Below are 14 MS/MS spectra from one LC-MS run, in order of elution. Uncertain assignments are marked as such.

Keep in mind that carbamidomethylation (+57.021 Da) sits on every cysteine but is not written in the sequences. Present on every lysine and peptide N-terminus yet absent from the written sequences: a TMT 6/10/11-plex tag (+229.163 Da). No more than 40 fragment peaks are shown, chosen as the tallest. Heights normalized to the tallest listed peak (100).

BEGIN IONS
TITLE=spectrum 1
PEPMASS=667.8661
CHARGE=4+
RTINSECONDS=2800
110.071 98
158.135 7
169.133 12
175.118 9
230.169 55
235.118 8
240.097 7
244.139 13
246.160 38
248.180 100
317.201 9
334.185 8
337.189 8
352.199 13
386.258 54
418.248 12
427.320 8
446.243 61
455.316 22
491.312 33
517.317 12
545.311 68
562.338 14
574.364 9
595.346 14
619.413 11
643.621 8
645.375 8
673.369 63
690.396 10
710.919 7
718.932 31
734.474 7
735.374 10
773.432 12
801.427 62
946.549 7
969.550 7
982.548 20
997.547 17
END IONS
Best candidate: no reliable match

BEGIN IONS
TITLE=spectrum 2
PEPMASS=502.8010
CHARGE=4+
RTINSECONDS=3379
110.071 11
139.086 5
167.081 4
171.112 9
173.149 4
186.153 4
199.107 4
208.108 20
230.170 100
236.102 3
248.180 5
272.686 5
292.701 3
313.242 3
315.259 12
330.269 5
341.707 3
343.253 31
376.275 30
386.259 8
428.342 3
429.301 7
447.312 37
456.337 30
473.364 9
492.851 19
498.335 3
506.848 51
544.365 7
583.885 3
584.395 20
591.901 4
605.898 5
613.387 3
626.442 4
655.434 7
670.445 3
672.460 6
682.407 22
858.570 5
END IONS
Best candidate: ILQAKPTSS[Phospho]PAK
Reliability: 0.85
Other contenders: ILQAKPTS[Phospho]SPAK (0.10)
Positional isomers that this scan does not fully resolve.
Modified residues: phosphorylation on S9
Fragment annotation, taking the likeliest candidate:
171.112	internal PT-CO
199.107	internal PT
230.170	intact tag
272.686	y3^2+
315.259	a1
343.253	b1
376.275	y1
428.342	a2
429.301	y2-H2O
447.312	y2
456.337	b2
498.335	b5-NH3^2+
506.848	b5^2+
544.365	y3
584.395	b3
605.898	b7^2+
613.387	y4-H3PO4
655.434	b4
670.445	internal LQAK

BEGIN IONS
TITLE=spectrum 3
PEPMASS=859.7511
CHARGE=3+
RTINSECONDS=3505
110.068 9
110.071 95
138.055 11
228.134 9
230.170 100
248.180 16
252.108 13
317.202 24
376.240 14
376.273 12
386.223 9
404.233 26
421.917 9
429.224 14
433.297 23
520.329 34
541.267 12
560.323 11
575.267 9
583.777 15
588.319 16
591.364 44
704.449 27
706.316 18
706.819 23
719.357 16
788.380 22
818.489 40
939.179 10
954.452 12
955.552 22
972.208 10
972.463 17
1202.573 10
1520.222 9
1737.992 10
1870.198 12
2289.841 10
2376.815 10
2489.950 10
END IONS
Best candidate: SSPSMS[Phospho]PSHGMNIHNLASGK
Reliability: 0.90
Other contenders: SSPSMSPS[Phospho]HGMNIHNLASGK (0.10)
Positional isomers that this scan does not fully resolve.
Modified residues: phosphorylation on S6
Fragment annotation, taking the likeliest candidate:
110.071	Imm-H
228.134	internal NI
230.170	intact tag
252.108	internal HN
317.202	b1
376.240	a2
376.273	y1
386.223	b2-H2O
404.233	b2
433.297	y2
520.329	y3
560.323	a4
583.777	b10-H3PO4^2+
588.319	b4
591.364	y4
704.449	y5
706.316	b12-H3PO4^2+
706.819	b12-H3PO4^2+ isotope
719.357	b5
788.380	b6-H3PO4
818.489	y6
955.552	y7
972.463	b8-H3PO4

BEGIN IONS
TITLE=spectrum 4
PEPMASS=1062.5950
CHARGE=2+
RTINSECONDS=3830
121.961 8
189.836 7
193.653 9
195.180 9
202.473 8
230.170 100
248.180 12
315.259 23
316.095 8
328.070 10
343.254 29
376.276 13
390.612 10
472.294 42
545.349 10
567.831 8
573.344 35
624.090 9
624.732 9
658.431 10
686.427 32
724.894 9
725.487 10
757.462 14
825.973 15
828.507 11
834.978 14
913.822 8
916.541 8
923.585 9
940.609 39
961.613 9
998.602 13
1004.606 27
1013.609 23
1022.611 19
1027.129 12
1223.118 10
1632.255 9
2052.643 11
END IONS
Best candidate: IETIAASST[Phospho]PTPIRK via the M+1 peak
Reliability: 0.50
Other contenders: IETIAAS[Phospho]STPTPIRK via the M+1 peak (0.30); IETIAASS[Phospho]TPTPIRK via the M+1 peak (0.15)
Positional isomers that this scan does not fully resolve.
Fragment annotation, taking the likeliest candidate:
230.170	intact tag
315.259	a1
343.254	b1
376.276	y1
472.294	b2
545.349	a3
573.344	b3
658.431	a4
686.427	b4
725.487	y4-NH3
757.462	b5
828.507	b6
923.585	y6-NH3
940.609	y6

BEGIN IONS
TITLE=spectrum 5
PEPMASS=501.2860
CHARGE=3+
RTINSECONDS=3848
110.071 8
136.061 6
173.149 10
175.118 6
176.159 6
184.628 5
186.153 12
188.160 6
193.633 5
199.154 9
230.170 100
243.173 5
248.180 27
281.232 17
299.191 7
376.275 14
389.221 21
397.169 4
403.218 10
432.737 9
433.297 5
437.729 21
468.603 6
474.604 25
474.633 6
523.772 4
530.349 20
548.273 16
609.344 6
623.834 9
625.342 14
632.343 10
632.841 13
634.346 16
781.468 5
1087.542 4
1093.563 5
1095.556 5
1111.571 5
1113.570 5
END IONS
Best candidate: S[Phospho]PPLGLISRPR
Reliability: 0.55
Other contenders: other (0.45)
Fragment annotation:
175.118	y1
230.170	intact tag
397.169	b1
781.468	y7-NH3

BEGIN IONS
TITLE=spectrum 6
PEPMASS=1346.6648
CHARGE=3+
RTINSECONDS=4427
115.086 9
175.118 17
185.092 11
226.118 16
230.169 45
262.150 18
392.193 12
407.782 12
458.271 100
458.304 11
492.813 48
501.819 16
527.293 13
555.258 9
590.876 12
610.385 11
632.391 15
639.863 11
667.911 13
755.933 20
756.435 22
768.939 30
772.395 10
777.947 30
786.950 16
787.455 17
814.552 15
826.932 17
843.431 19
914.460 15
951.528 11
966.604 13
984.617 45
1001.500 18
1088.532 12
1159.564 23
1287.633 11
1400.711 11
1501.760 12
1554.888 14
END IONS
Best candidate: INKTS[Phospho]PVTASDPAGPSYAAATLQASSAASSAS[Phospho]PVSR via the M+1 peak
Reliability: 0.95
Other contenders: -
Modified residues: phosphorylation on S5 and phosphorylation on S32
Fragment annotation:
175.118	y1
185.092	internal PS
226.118	internal PAG
230.169	intact tag
262.150	y2
407.782	b3^2+
458.271	y4
458.304	b4^2+
492.813	b5-H3PO4^2+
527.293	y5-H3PO4
590.876	b7-H3PO4^2+
639.863	b7^2+
772.395	y8-H3PO4
777.947	b11-H3PO4^2+
814.552	b3
826.932	b11^2+
843.431	y9-H3PO4
914.460	y10-H3PO4
984.617	b5-H3PO4
1001.500	y11-H3PO4
1088.532	y12-H3PO4
1159.564	y13-H3PO4
1287.633	y14-H3PO4
1400.711	y15-H3PO4
1501.760	y16-H3PO4
1554.888	b11-H3PO4

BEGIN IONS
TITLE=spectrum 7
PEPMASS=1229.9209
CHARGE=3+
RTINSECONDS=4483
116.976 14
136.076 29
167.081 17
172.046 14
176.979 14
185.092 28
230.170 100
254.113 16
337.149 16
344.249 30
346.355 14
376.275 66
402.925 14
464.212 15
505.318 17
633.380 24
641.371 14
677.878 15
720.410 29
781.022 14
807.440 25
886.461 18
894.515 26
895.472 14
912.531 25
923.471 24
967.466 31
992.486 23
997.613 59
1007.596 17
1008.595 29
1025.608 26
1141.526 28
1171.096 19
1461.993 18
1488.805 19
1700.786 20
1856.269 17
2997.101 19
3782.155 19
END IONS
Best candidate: RWS[Phospho]LASLPSSGYGTNTPSSTVSSSCSSQEK via the M+1 peak
Reliability: 0.50
Other contenders: RWS[Phospho]LASLPSSGYGTN[Deamidated]TPSSTVSSSCSSQEK (0.20); RWSLASLPSSGYGTNT[Phospho]PSSTVSSSCSSQEK via the M+1 peak (0.05); other (0.25)
Fragment annotation, taking the likeliest candidate:
136.076	Imm-Y
230.170	intact tag
376.275	y1
505.318	y2
633.380	y3
641.371	b3-H3PO4
720.410	y4
807.440	y5
895.472	a5
912.531	b6-H3PO4
923.471	b5
967.466	y6
992.486	b6-H2O
1025.608	b7-H3PO4
1141.526	y8

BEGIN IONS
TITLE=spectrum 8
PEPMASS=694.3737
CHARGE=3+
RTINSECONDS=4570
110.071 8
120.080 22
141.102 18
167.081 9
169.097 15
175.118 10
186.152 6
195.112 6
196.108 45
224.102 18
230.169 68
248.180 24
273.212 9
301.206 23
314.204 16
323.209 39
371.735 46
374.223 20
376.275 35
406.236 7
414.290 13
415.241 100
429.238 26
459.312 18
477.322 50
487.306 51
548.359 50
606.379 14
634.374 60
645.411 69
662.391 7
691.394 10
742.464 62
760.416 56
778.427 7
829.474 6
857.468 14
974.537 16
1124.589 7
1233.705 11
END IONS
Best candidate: GSLFGS[Phospho]PPTSVPPATK
Reliability: 0.95
Other contenders: -
Modified residues: phosphorylation on S6
Fragment annotation:
120.080	Imm-F
141.102	internal PA-CO
169.097	internal PA
195.112	internal PP
230.169	intact tag
314.204	y4-H2O^2+
323.209	y4^2+
371.735	y5^2+
374.223	b2
376.275	y1
459.312	a3
477.322	y2
487.306	b3
548.359	y3
606.379	a4
634.374	b4
645.411	y4
691.394	b5
742.464	y5
760.416	b6-H3PO4
857.468	b7-H3PO4

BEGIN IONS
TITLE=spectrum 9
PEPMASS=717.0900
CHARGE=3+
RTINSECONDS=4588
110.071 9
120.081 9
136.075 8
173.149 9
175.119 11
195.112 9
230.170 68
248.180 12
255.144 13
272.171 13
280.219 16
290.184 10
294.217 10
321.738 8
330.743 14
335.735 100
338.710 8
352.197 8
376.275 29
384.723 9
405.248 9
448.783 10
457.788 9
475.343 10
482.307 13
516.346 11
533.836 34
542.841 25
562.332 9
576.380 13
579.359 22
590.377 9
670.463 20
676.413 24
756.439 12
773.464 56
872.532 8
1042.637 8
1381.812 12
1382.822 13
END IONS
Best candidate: KT[Phospho]PELGIVPPPPIPR
Reliability: 0.99
Other contenders: -
Modified residues: phosphorylation on T2
Fragment annotation:
175.119	y1
195.112	internal PP
230.170	intact tag
255.144	y2-NH3
272.171	y2
290.184	y5^2+
294.217	b1^2+
335.735	b2-H3PO4^2+
338.710	y6^2+
384.723	b2^2+
405.248	internal PPPI
448.783	b4-H3PO4^2+
482.307	y4
533.836	b6-H3PO4^2+
562.332	y5-NH3
579.359	y5
590.377	b7-H3PO4^2+
670.463	b2-H3PO4
676.413	y6
756.439	y7-NH3
773.464	y7
872.532	y8
1042.637	y10
1381.812	y13
1382.822	y13 isotope

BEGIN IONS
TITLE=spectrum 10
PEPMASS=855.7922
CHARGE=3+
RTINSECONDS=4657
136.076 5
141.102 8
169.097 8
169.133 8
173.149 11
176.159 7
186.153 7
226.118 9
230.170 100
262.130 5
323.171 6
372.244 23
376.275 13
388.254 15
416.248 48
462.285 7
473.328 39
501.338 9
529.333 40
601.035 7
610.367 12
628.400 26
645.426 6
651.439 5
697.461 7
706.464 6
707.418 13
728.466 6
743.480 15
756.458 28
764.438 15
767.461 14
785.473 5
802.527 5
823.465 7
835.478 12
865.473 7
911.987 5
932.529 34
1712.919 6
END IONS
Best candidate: WIVQPVSGAVYDRPGAS[Phospho]PK
Reliability: 0.80
Other contenders: WIVQPVS[Phospho]GAVYDRPGASPK (0.05); other (0.15)
Positional isomers that this scan does not fully resolve.
Fragment annotation, taking the likeliest candidate:
136.076	Imm-Y
226.118	internal QP
230.170	intact tag
376.275	y1
388.254	a1
416.248	b1
462.285	y7-H3PO4^2+
473.328	y2
501.338	a2
529.333	b2
628.400	b3
728.466	a4
756.458	b4
767.461	y6-H3PO4

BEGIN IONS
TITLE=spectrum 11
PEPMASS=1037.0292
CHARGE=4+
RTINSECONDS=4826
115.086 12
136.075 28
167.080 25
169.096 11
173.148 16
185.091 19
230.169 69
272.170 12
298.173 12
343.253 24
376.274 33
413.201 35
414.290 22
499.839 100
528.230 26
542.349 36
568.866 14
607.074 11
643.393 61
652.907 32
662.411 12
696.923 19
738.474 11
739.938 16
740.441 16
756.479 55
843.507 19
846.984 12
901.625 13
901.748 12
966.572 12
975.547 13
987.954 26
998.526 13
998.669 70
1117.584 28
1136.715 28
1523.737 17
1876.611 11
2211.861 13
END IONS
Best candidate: LAQTLSCNYNQPSLDDVSVVDSSPASS[Phospho]PPAKK via the M+2 peak
Reliability: 0.35
Other contenders: LAQTLSCNYNQPSLDDVSVVDSS[Phospho]PASSPPAKK via the M+2 peak (0.15); LAQTLSCNYNQPS[Phospho]LDDVSVVDSSPASSPPAKK via the M+2 peak (0.10); LAQTLSCNYNQPSLDDVS[Phospho]VVDSSPASSPPAKK via the M+2 peak (0.10); other (0.30)
Positional isomers that this scan does not fully resolve.
Fragment annotation, taking the likeliest candidate:
136.075	Imm-Y
167.080	internal PS-H2O
169.096	internal PA
185.091	internal PS
230.169	intact tag
298.173	internal PSL
343.253	b1
376.274	y1
413.201	internal PSLD
414.290	b2
499.839	y5^2+
528.230	internal PSLDD
542.349	b3
643.393	b4
738.474	b5-H2O
756.479	b5
843.507	b6
901.625	y4
998.669	y5
1117.584	b8

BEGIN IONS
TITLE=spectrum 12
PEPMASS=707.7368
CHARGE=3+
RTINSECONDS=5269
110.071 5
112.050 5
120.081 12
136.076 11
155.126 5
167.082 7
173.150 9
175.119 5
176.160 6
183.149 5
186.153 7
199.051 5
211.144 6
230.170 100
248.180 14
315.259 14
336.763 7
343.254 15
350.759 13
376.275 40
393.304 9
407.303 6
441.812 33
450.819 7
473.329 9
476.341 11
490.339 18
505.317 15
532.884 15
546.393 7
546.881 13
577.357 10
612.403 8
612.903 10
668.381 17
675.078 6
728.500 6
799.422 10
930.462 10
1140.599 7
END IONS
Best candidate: IKLS[Phospho]PLMMYEK via the M+1 peak
Reliability: 0.99
Other contenders: -
Modified residues: phosphorylation on S4
Fragment annotation:
136.076	Imm-Y
183.149	internal PL-CO
211.144	internal PL
230.170	intact tag
315.259	a1
343.254	b1
350.759	b2^2+
376.275	y1
407.303	b3^2+
441.812	b4-H3PO4^2+
490.339	b5-H3PO4^2+
505.317	y2
546.881	b6-H3PO4^2+
612.403	b7-H3PO4^2+
612.903	b7-H3PO4^2+ isotope
668.381	y3
799.422	y4
930.462	y5
1140.599	y7

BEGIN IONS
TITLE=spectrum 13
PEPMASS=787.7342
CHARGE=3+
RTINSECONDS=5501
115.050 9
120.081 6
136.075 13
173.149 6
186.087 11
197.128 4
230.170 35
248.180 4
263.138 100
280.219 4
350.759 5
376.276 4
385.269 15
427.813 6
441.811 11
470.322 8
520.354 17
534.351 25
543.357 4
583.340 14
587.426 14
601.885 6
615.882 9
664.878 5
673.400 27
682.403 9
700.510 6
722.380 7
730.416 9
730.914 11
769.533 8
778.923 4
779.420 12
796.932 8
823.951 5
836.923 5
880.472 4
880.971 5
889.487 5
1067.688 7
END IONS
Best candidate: KLS[Phospho]LGQYDNDAGGQLPF
Reliability: 0.99
Other contenders: -
Modified residues: phosphorylation on S3
Fragment annotation:
115.050	internal GG
120.081	Imm-F
136.075	Imm-Y
186.087	internal GQ
230.170	intact tag
263.138	y2
350.759	b2^2+
385.269	b3-H3PO4^2+
441.811	b4-H3PO4^2+
470.322	b5-H3PO4^2+
534.351	b6-H3PO4^2+
583.340	b6^2+
587.426	b1
615.882	b7-H3PO4^2+
664.878	b7^2+
673.400	b8-H3PO4^2+
700.510	b2
722.380	b8^2+
730.416	b9-H3PO4^2+
730.914	b9-H3PO4^2+ isotope
769.533	b3-H3PO4
836.923	b10^2+
880.472	b13-H3PO4^2+
880.971	b13-H3PO4^2+ isotope
1067.688	b6-H3PO4

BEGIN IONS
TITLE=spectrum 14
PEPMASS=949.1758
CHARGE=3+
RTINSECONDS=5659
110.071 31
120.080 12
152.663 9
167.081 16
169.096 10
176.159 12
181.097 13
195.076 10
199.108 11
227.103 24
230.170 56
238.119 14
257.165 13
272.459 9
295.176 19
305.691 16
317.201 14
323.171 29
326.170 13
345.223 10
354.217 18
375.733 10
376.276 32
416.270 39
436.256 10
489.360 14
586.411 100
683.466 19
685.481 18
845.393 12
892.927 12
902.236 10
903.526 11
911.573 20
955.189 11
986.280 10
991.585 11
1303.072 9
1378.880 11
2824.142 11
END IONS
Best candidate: SVPPPLT[Phospho]SVFTM[Oxidation]PSPAPEVPLK
Reliability: 0.45
Other contenders: SVPPPLTS[Phospho]VFTM[Oxidation]PSPAPEVPLK (0.25); SVPPPLTSVFTM[Oxidation]PS[Phospho]PAPEVPLK (0.15); other (0.15)
Positional isomers that this scan does not fully resolve.
Fragment annotation, taking the likeliest candidate:
120.080	Imm-F
230.170	intact tag
317.201	b1
326.170	internal PEV
376.276	y1
416.270	b2
489.360	y2
586.411	y3
685.481	y4
911.573	y6

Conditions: The sample was prepared from Homo sapiens. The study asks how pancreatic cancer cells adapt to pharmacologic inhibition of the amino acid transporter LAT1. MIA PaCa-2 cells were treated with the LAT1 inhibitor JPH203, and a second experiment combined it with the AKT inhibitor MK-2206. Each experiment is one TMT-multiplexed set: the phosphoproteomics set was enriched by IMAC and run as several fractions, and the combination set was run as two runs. Cell lysates digested, labelled with tandem mass tags, phosphopeptides enriched by immobilized metal affinity chromatography (stepwise elution fractions); LC-MS/MS on a Q Exactive with MS2-based TMT quantitation. Proteolysis: trypsin. Measurements were performed with Q Exactive as the instrument.